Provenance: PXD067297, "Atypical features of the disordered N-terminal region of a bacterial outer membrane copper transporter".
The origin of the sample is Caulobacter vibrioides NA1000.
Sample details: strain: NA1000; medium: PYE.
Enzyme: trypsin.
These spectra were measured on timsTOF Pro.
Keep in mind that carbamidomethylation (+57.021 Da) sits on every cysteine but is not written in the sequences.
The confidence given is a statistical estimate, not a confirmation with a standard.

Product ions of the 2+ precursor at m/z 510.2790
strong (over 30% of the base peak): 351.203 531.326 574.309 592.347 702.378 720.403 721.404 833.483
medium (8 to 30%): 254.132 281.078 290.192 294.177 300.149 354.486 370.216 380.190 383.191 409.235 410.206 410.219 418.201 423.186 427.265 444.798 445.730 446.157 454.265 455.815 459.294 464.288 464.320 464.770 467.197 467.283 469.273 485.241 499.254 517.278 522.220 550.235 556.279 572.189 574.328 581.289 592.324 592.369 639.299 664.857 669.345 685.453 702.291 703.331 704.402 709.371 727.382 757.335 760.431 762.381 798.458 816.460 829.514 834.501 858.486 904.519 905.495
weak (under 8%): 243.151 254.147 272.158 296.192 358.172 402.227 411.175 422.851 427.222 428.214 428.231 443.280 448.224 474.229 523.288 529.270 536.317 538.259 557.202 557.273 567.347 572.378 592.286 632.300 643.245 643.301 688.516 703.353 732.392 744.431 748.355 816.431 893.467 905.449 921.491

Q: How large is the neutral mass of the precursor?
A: Computed: 1018.543 Da. Method: (m/z − 1.00728) × 2.

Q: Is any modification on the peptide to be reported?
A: Yes (deamidation on N1).

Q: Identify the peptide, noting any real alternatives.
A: N(deam)ALQQIGFK - firm

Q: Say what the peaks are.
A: a3 = 272.16 | y2 = 294.18 | y3 = 351.20 | b4-H2O = 410.21 | b4 = 428.21 | y4 = 464.29 | b5-H2O = 538.26 | b5 = 556.28 | y5 = 592.35 | b6 = 669.35 | y6 = 720.40 | y7-NH3 = 816.46 | y7 = 833.48 | y8 = 904.52

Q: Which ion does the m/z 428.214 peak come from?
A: Peak at m/z 428.214, assigned b4: the first 4 residues (NALQ), charge 1+.